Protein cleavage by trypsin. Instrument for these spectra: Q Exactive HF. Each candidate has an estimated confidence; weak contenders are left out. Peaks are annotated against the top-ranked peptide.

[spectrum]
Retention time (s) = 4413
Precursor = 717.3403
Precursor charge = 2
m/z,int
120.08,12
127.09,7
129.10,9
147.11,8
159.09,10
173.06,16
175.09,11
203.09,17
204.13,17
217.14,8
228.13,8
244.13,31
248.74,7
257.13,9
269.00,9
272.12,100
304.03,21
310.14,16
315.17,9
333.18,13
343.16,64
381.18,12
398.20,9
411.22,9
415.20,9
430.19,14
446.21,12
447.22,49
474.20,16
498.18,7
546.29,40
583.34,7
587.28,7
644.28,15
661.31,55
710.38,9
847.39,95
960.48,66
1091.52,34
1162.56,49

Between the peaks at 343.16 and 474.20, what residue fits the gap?
Taking the difference yields 131.04, in agreement with methionine (M), residue mass 131.04.

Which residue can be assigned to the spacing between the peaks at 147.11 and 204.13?
The separation is 57.02, consistent with glycine (G) at residue mass 57.02.

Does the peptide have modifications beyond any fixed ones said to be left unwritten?
None.

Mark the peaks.
y1 +K	147.11
y2 +G	204.13
y3 +E	333.18
y4 +N	447.22
y5 +V	546.29
y6 +D	661.31
y7 +W	847.39
y8 +L	960.48
y9 +M	1091.52
y10 +A	1162.56
b2 +DG	173.06
b3 +V	272.12
b4 +A	343.16
b5 +M	474.20
b6 +L	587.28
y1-H2O	129.10
y3-H2O	315.17
y4-NH3	430.19
y7-H2O²⁺	415.20
a3	244.13
a5	446.21
int. AM-CO	175.09
int. AM	203.09
int. GVA	228.13
immonium W	159.09

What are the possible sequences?
DGVAMLWDVNEGK
Assignment confidence: near certain

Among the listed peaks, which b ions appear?
b2, b3, b4, b5 and b6.

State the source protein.
Guanine nucleotide-binding protein (TGME49_216880, A0A125YYS0), residues 218 to 230.